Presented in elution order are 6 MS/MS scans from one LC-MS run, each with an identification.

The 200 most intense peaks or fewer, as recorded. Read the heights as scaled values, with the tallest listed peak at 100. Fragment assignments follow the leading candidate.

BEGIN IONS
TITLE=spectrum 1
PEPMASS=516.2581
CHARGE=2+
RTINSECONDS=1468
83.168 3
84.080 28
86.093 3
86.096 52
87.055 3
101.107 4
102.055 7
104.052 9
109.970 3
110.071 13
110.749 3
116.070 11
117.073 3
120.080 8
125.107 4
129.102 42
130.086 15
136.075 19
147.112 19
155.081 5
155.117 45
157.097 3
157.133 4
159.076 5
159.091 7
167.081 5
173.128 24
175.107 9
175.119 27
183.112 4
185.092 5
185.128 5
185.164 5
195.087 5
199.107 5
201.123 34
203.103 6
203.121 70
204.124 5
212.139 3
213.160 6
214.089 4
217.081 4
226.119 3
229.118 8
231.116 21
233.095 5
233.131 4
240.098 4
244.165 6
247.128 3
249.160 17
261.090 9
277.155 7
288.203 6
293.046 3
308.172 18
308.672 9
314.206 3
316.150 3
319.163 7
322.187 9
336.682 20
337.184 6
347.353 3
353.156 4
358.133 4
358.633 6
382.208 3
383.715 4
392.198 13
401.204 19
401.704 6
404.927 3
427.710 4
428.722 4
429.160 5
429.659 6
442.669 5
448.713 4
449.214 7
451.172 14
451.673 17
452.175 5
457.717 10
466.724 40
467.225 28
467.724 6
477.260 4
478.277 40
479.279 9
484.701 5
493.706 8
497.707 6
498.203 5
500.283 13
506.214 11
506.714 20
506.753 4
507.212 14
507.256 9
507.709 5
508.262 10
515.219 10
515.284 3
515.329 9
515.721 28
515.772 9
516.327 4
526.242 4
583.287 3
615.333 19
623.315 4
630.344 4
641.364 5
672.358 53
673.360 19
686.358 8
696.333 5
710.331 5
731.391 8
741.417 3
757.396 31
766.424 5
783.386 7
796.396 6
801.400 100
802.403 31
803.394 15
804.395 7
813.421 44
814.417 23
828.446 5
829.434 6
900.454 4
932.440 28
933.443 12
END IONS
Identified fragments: imm. E (102.06), imm. M (104.05), imm. H (110.07), imm. F (120.08), int(GV-CO) (129.10), int(GV) (157.10), y1 (175.12), int(GH) (195.09), a2 (203.12), a2 isotope (204.12), b2 (231.12), int(ME-CO) (233.10), int(ME) (261.09), y5++ (308.17), y5++ isotope (308.67), y2 (322.19), y6++ (336.68), y6++ isotope (337.18), y7-H2O++ (392.20), y7++ (401.20), y7++ isotope (401.70), y8-H2O++ (457.72), y8++ (466.72), y8++ isotope (467.23), y8++ 2nd isotope (467.72), y4 (478.28), y4 isotope (479.28), parent-H2O++ (507.26), y5 (615.33), y6 (672.36), y6 isotope (673.36), b7 (710.33), y7-H2O (783.39), y7 (801.40), y7 isotope (802.40), y8 (932.44), y8 isotope (933.44)
Shortlist:
1) VMEGHGVFR | 0.99
Mass error: -0.2 ppm | Explained intensity: 45% | Bond coverage: 7 of 8 | Observed mass: 1030.502 Da

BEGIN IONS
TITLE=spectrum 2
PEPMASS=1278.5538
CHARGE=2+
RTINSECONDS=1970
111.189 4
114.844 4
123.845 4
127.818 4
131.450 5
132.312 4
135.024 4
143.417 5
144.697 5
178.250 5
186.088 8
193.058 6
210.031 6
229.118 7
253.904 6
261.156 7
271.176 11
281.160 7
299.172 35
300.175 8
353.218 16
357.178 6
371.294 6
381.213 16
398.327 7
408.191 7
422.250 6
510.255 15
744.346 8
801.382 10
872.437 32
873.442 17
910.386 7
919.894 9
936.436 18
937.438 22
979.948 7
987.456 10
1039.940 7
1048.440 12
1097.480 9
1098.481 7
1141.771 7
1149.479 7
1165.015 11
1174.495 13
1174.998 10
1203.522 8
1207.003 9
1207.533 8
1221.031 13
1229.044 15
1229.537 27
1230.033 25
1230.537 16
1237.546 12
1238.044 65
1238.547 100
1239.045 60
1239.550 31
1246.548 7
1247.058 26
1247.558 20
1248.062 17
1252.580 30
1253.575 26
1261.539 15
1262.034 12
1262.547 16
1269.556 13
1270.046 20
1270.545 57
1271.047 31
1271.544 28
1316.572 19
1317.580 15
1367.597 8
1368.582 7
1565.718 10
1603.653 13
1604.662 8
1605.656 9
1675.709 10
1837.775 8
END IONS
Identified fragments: b2 (186.09), y2 (261.16), a3 (271.18), b3-H2O (281.16), b3 (299.17), b3 isotope (300.18), int(VEQ) (357.18), b4-NH3 (381.21), y3 (408.19), b5-NH3 (510.26), b7-NH3 (801.38), y7-CH4SO (872.44), y7-CH4SO isotope (873.44), y7 (936.44), y10-CH4SO (1252.58), y10-CH4SO isotope (1253.58), parent-H2O++ (1269.56), y10 (1316.57), y10 isotope (1317.58), b13-NH3 (1603.65), b13-NH3 isotope (1604.66), b13-NH3 2nd isotope (1605.66), y14-CH4SO (1837.78)
Shortlist:
1) QGLVEQYC[+57.0215]FDHQDGRWEM[+15.9949]NK | 0.90
Mass error: -1.1 ppm | Explained intensity: 27% | Bond coverage: 6 of 19 | Observed mass: 2555.093 Da

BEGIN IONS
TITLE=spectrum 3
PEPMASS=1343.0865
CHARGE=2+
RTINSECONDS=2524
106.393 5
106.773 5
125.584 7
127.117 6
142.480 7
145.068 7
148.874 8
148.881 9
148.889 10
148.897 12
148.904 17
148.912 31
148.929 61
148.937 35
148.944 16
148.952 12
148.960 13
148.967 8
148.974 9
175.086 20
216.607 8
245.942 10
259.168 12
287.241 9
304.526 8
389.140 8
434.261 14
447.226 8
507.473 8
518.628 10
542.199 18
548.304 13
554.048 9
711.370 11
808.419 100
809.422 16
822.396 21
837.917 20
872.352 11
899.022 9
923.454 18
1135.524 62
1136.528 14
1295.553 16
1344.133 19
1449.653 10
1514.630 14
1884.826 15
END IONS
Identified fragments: y4 (434.26), y5 (548.30), y6 (711.37), y7 (808.42), y7 isotope (809.42), y8 (923.45), y10 (1135.52), y10 isotope (1136.53), y11 (1295.55)
Shortlist:
1) TVWNQDAPYSDLC[+57.0215]PDDPYNTSVK | 0.90
Mass error: -4.3 ppm | Explained intensity: 33% | Bond coverage: 7 of 22 | Observed mass: 2684.158 Da

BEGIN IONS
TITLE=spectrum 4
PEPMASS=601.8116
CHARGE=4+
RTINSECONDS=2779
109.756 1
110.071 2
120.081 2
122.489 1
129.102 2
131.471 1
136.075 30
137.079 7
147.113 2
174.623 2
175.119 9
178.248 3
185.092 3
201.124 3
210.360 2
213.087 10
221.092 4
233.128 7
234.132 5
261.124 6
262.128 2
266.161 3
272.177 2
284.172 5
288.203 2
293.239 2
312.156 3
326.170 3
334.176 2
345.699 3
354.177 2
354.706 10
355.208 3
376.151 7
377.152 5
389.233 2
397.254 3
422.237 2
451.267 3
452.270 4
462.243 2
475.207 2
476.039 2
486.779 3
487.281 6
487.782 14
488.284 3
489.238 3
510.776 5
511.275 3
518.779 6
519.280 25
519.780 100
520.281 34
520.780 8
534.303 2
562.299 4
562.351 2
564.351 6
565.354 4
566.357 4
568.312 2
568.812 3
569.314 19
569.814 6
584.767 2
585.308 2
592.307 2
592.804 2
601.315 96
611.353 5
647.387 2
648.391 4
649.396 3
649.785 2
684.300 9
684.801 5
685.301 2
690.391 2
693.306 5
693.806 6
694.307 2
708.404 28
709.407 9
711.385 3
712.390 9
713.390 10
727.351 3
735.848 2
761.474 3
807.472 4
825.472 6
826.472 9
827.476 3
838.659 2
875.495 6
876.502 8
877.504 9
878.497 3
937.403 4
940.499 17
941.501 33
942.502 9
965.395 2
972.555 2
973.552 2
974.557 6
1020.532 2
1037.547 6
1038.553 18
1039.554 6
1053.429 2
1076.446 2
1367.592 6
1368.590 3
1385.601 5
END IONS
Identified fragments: imm. H (110.07), y1-H2O (129.10), imm. Y (136.08), imm. Y isotope (137.08), y1 (147.11), b2 (221.09), y2-H2O (266.16), y2 (284.17), int(VPD) (312.16), b3 (334.18), y6-H2O++ (345.70), y6++ (354.71), y6++ isotope (355.21), y3 (397.25), int(PDVIH) (562.30), y5 (611.35), b11++ (649.79), b12-H2O++ (684.30), b12-H2O++ isotope (684.80), b12-H2O++ 2nd isotope (685.30), y6-H2O (690.39), b12++ (693.31), b12++ isotope (693.81), b12++ 2nd isotope (694.31), y6 (708.40), y6 isotope (709.41), y7 (807.47), b12-H2O (1367.59), b12-H2O isotope (1368.59), b12 (1385.60)
Shortlist:
1) YGIDYYTHVGESIVVPDVIHK | 0.99
Mass error: +2.6 ppm | Explained intensity: 21% | Bond coverage: 10 of 20 | Observed mass: 2403.217 Da
Looks chimeric with: YPDLM[+15.9949]LYLR (2+), giving y1 (175.12), b2 (261.12), y2 (288.20), b3 (376.15), y3 (451.27), b4 (489.24), y4 (564.35), y5 (711.39)

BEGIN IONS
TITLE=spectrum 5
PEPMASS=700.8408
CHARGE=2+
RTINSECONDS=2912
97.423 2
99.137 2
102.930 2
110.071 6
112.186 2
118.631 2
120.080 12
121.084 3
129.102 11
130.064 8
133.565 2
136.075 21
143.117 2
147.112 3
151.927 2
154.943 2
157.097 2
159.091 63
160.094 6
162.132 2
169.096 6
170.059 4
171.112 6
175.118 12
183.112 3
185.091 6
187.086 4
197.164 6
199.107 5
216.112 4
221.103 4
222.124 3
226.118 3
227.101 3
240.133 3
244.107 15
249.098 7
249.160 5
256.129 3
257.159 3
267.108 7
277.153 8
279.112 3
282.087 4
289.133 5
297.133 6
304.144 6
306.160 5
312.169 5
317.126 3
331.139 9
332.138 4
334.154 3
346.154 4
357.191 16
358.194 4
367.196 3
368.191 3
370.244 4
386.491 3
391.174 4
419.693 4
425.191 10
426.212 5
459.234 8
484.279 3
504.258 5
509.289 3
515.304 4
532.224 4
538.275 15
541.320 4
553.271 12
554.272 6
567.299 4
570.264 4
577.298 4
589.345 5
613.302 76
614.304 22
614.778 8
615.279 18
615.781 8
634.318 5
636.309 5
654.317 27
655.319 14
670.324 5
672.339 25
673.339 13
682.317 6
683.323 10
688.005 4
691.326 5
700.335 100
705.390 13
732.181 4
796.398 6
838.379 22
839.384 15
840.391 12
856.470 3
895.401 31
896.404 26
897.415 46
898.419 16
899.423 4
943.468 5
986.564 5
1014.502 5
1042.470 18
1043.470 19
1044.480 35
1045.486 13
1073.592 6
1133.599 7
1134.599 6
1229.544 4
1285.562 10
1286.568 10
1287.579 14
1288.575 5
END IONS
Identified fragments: imm. F (120.08), imm. F isotope (121.08), imm. Y (136.08), a2 (143.12), imm. W (159.09), imm. W isotope (160.09), b2 (171.11), y1 (175.12), b3 (357.19), b3 isotope (358.19), int(GWF) (391.17), b4 (504.26), y5 (553.27), y5 isotope (554.27), y6-H2O (636.31), y6 (654.32), y6 isotope (655.32), y8 (897.42), y8 isotope (898.42), y8 2nd isotope (899.42), y9 (1044.48), y9 isotope (1045.49), y11 (1287.58), y11 isotope (1288.58)
Shortlist:
1) IGWFGWTGSYAR | 0.99
Mass error: -0.2 ppm | Explained intensity: 30% | Bond coverage: 7 of 11 | Observed mass: 1399.667 Da

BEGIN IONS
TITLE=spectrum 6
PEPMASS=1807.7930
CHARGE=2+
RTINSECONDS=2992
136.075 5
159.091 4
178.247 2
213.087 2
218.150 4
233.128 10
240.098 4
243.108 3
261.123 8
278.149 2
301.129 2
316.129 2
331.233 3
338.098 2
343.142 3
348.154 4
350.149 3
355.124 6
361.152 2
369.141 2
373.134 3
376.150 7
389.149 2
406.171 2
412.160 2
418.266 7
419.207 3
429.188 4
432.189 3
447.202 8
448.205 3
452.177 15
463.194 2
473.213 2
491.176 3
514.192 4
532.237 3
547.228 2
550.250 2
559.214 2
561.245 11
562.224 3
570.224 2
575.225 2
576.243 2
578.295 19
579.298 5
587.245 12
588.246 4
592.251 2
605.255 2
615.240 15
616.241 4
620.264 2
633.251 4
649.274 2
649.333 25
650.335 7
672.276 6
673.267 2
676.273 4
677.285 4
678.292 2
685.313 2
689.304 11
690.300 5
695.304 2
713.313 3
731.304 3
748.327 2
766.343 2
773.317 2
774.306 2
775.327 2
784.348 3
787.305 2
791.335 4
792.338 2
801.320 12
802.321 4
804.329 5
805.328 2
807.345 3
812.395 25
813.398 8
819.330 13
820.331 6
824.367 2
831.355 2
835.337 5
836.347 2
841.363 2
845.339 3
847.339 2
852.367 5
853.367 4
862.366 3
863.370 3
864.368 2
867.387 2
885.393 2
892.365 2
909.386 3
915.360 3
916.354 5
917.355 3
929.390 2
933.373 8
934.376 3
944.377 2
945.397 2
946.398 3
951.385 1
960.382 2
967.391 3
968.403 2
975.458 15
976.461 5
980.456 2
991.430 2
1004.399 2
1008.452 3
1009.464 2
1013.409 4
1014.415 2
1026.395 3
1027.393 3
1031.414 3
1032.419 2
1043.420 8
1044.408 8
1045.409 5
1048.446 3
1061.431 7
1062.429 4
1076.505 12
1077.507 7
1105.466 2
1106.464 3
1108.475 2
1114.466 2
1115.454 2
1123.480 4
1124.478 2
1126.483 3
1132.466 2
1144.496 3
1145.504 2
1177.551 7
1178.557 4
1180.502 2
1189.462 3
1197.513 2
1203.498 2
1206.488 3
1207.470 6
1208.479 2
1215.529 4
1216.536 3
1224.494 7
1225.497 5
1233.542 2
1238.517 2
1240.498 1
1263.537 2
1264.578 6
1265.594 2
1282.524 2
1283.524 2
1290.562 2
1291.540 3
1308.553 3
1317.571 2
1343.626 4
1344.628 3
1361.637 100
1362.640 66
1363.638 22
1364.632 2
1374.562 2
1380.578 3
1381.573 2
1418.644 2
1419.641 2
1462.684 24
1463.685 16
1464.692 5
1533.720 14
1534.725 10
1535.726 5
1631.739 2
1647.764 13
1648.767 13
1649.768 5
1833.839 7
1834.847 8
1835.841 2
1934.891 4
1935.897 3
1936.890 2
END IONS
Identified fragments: imm. Y (136.08), imm. W (159.09), int(DP) (213.09), y2 (218.15), int(PY-CO) (233.13), b2-H2O (240.10), int(NQ) (243.11), int(PY) (261.12), int(WN) (301.13), y3 (331.23), int(C[+57.0215]SL-H2O) (343.14), int(YW) (350.15), b3-H2O (355.12), int(C[+57.0215]SL) (361.15), b3 (373.13), int(DPY) (376.15), int(NQY) (406.17), y4 (418.27), int(WNQ) (429.19), int(AC[+57.0215]SL) (432.19), int(PYW) (447.20), int(PYW) isotope (448.21), b4-H2O (452.18), int(NQYG) (463.19), int(NATW) (473.21), int(PSTTY) (550.25), int(PYWN) (561.25), y5 (578.30), y5 isotope (579.30), int(YWNQ) (592.25), a5 (605.26), b5-H2O (615.24), b5-H2O isotope (616.24), b5 (633.25), y6 (649.33), y6 isotope (650.34), int(PYWNQ) (689.30), int(PSTTYY) (713.31), a6 (791.34), a6 isotope (792.34), b6-H2O (801.32), b6-H2O isotope (802.32), y7 (812.40), y7 isotope (813.40), b6 (819.33), b6 isotope (820.33), int(PYWNQY) (852.37), int(PYWNQY) isotope (853.37), b7-H2O (915.36), b7 (933.37), b7 isotope (934.38), y8 (975.46), y8 isotope (976.46), b8-H2O (1043.42), b8-NH3 (1044.41), b8-NH3 isotope (1045.41), b8 (1061.43), b8 isotope (1062.43), y9 (1076.51), y9 isotope (1077.51), y10 (1177.55), y10 isotope (1178.56), b9-H2O (1206.49), b9-NH3 (1207.47), b9-NH3 isotope (1208.48), b9 (1224.49), b9 isotope (1225.50), y11 (1264.58), y12-H2O (1343.63), y12-H2O isotope (1344.63), y12 (1361.64), y12 isotope (1362.64), y12 2nd isotope (1363.64), y12 3rd isotope (1364.63), b11 (1380.58), b11 isotope (1381.57), y13 (1462.68), y13 isotope (1463.69), y13 2nd isotope (1464.69), y14 (1533.72), y14 isotope (1534.73), y14 2nd isotope (1535.73), y15 (1647.76), y15 isotope (1648.77), y15 2nd isotope (1649.77), y16 (1833.84), y16 isotope (1834.85), y16 2nd isotope (1835.84), y17 (1934.89), y17 isotope (1935.90), y17 2nd isotope (1936.89)
Shortlist:
1) EQDPYWNQYGVDNATWNATPSTTYYAC[+57.0215]SLAK | 0.99
Mass error: -0.5 ppm | Explained intensity: 74% | Bond coverage: 23 of 30 | Observed mass: 3613.571 Da

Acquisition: Sample source (organism): Prevotella intermedia ATCC 25611 = DSM 20706. Proteins were subjected to digestion with trypsin. The mass spectrometer used for acquisition was Orbitrap Fusion Lumos.